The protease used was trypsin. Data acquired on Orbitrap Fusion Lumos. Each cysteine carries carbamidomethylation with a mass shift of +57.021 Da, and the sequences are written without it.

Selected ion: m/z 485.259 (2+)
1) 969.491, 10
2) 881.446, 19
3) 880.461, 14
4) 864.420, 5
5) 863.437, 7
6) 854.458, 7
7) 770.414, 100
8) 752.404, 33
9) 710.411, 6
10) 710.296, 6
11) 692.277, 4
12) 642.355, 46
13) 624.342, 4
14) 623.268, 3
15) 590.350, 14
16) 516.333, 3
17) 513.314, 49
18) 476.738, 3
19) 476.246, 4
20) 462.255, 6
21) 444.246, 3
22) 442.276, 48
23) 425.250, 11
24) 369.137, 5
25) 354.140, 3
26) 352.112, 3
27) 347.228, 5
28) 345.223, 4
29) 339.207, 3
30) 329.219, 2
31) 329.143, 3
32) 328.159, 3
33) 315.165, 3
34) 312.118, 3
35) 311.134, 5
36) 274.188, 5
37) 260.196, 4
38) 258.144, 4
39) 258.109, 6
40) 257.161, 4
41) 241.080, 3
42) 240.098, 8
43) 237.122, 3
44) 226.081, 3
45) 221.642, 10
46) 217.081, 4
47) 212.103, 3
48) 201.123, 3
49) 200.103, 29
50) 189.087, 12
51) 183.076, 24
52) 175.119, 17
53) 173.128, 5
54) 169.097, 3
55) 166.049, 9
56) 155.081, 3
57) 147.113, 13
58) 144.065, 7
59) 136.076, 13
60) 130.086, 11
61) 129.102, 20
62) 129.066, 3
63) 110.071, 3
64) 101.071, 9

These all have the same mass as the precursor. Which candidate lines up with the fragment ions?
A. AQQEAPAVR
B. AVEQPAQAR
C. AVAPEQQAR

The answer is AQQEAPAVR, option A. Matching b and y ions: 11 for A, 1 for B and 2 for C.

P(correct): 99%
Explained peaks: 175.12 y1; 274.19 y2; 345.22 y3; 442.28 y4; 221.64 y4^2; 513.31 y5; 257.16 y5^2; 642.36 y6; 770.41 y7; 200.10 b2; 328.16 b3; 425.25 y4-NH3; 624.34 y6-H2O; 752.40 y7-H2O; 880.46 y8-H2O; 881.45 y8-NH3; 183.08 b2-NH3; 311.13 b3-NH3; 169.10 int AP; 240.10 int QE-H2O; 258.11 int QE; 329.14 int QEA; 101.07 imm(Q)